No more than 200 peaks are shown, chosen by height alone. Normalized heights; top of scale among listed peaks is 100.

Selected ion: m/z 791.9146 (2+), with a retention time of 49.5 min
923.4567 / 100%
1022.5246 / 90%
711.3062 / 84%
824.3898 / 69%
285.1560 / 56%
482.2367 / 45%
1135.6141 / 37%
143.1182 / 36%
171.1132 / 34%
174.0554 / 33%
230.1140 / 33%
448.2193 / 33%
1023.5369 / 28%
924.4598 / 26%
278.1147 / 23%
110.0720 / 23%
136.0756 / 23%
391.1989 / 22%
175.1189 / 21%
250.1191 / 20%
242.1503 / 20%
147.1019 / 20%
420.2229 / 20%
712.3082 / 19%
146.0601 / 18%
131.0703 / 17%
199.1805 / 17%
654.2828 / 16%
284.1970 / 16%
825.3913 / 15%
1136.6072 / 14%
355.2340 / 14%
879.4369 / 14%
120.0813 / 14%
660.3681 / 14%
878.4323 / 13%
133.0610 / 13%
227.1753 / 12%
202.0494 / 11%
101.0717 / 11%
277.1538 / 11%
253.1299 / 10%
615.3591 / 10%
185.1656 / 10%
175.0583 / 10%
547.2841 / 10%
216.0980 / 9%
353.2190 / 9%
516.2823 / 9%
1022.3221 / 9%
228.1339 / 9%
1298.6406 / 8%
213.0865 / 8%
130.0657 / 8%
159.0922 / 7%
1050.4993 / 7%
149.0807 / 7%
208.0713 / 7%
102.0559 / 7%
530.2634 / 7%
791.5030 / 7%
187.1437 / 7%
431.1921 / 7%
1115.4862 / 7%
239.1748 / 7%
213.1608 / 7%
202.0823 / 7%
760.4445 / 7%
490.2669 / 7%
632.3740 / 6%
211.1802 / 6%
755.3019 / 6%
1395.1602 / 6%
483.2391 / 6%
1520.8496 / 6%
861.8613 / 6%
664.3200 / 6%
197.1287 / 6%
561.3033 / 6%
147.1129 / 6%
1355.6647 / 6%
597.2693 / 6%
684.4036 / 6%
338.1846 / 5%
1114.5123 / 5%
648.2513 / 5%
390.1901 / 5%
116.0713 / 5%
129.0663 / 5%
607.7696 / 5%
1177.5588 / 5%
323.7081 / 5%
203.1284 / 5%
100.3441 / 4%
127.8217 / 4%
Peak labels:
mz,ion
175.12,y_1 +R
338.18,y_2 +Y
482.24,y_4 +GS
597.27,y_5 +D
654.28,y_6 +G
711.31,y_7 +G
824.39,y_8 +I
923.46,y_9 +V
1022.52,y_10 +V
1135.61,y_11 +L
171.11,b_2 +GI
285.16,b_3 +N
448.22,b_4 +Y
561.30,b_5 +L
660.37,b_6 +V
431.19,b_4-NH3
143.12,a_2
420.22,a_4
632.37,a_6
185.17,int(LV-CO)
213.16,int(LV)
228.13,int(IN)
250.12,int(NY-CO)
277.15,int(YL)
278.11,int(NY)
391.20,int(INY)
490.27,int(NYLV)
136.08,Imm-Y
483.24,y_4 isotope
712.31,y_7 isotope
825.39,y_8 isotope
924.46,y_9 isotope
1023.54,y_10 isotope
Best candidate: GINYLVVIGGDGSYR
Conf.: 0.99
Mods: none; Formula: C71H111N19O22; Monoisotopic mass: 1581.8151 Da; Precursor mass error: -0.3 ppm; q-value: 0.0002; Observed mass: 1581.815 Da; Residues the ladder does not order: G1-I2, G12-S13

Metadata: The protease used was trypsin. Instrument: Q Exactive HF; fragmentation: HCD.